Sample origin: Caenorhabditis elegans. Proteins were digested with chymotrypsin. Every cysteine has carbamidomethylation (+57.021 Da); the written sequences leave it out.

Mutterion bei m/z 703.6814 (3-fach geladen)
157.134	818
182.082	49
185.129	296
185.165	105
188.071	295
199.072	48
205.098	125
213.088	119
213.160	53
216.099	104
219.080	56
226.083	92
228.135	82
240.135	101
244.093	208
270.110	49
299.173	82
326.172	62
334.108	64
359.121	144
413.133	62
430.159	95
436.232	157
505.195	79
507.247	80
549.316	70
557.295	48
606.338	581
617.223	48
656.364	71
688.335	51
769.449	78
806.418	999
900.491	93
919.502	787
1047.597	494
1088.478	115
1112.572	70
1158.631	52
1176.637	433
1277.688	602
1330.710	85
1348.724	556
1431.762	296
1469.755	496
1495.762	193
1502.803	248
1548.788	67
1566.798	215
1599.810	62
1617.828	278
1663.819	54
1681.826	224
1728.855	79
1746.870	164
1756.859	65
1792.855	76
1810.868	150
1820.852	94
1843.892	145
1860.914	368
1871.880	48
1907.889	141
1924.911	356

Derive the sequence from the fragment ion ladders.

The precursor sits at m/z 703.6814 with charge 3+, so the neutral mass is 2108.022 Da.

Reading the y ions from the C-terminus, with water plus a proton (19.018) as the start:
y ion 436.232: +417.214 = a stretch of undetermined residues
y ion 549.316: +113.084 = L/I
y ion 606.338: +57.022 = G
y ion 806.418: +200.080 = a gap (could be A + E, in either order)
y ion 919.502: +113.084 = L/I
y ion 1047.597: +128.095 = K
y ion 1176.637: +129.040 = E
y ion 1277.688: +101.051 = T
y ion 1348.724: +71.036 = A
y ion 1495.762: +147.038 = M(+15.99)
y ion 1566.798: +71.036 = A
y ion 1681.826: +115.028 = D
y ion 1810.868: +129.042 = E
y ion 1924.911: +114.043 = N
End of the y ladder to MH+: 184.12 = a gap (could be A + L/I, in either order)

b series, read from the N-terminus, starting from a proton (1.007):
b2 185.129: +184.122 = a gap (could be A + L/I, in either order)
b3 299.173: +114.044 = N

Sequence with mass gaps: {184.122}NEDAM(ox)ATEKL{200.080}GL{417.214}. Leu and Ile weigh the same, so both are written L.

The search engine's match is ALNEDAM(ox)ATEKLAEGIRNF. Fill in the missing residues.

AL weighs 184.121, for the gap of 184.122.
AE weighs 200.080, for the gap of 200.080.
RNF weighs 417.212, for the gap of 417.214.
The whole peptide comes to 2108.021 Da, against 2108.022 measured.

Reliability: confident
Fragment annotation: a(2) 157.134 | b(2) 185.129 | NE-CO internal 216.099 | AM(ox) internal 219.080 | NE-H2O internal 226.083 | LN internal 228.135 | NE internal 244.093 | b(3) 299.173 | DAM(ox) internal 334.108 | NED internal 359.121 | NEDA internal 430.159 | y(3) 436.232 | y(4) 549.316 | y(5) 606.338 | y(7) 806.418 | y(8) 919.502 | y(9) 1047.597 | y(10)-H2O 1158.631 | y(10) 1176.637 | y(11) 1277.688 | y(12)-H2O 1330.710 | y(12) 1348.724 | y(13)-CH4SO 1431.762 | y(13) 1495.762 | y(14)-CH4SO 1502.803 | y(14)-H2O 1548.788 | y(14) 1566.798 | y(15)-CH4SO 1617.828 | y(15)-H2O 1663.819 | y(15) 1681.826 | y(16)-CH4SO 1746.870 | y(16)-H2O 1792.855 | y(16) 1810.868 | y(17)-CH4SO 1860.914 | y(17)-NH3 1907.889 | y(17) 1924.911